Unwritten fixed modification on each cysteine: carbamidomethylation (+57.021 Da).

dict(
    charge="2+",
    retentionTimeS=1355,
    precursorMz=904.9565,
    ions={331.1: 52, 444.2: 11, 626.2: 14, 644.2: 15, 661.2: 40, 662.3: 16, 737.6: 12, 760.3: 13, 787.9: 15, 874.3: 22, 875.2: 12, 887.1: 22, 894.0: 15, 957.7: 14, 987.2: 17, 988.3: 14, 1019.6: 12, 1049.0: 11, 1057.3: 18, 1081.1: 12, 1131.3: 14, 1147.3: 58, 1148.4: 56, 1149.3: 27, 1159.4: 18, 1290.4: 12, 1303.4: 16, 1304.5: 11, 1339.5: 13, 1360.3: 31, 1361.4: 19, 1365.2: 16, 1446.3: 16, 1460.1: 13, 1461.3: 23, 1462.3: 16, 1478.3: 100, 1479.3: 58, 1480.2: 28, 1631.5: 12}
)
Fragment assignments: y3 +PSK 331.1, y4 +I 444.2, y6 +GC 661.2, y7 +V 760.3, y8 +N 874.3, y9 +L 987.2, y10 +C 1147.3, y12 +GV 1303.4, y13 +G 1360.3, y14^2 +L 737.6, y15^2 +T 787.9, b10 1049.0, b13 +VGC 1365.2, b14 +I 1478.3, b7-H2O 644.2, b11-NH3 1131.3, b14-NH3 1461.3, y8+i 875.2, y12+i 1304.5, y13+i 1361.4, b14-NH3+i 1462.3, b14+i 1479.3
Matches: {"FSTLGGVCLNVGCIPSK": "99%"}
Calculated mass: 1807.8961 Da; Mass error: +1.3 ppm; Intensity explained: 64%; Bond coverage: 11 of 16; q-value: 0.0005; Residues the ladder does not order: F1-S2, G6-V7, G12-C13, P15-K17

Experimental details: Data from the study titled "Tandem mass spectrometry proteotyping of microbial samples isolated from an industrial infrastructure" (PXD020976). Proteins were proteolysed with trypsin. The mass spectrometer used for acquisition was LTQ Orbitrap. Fragment masses are of low resolution, good to about 0.5 m/z.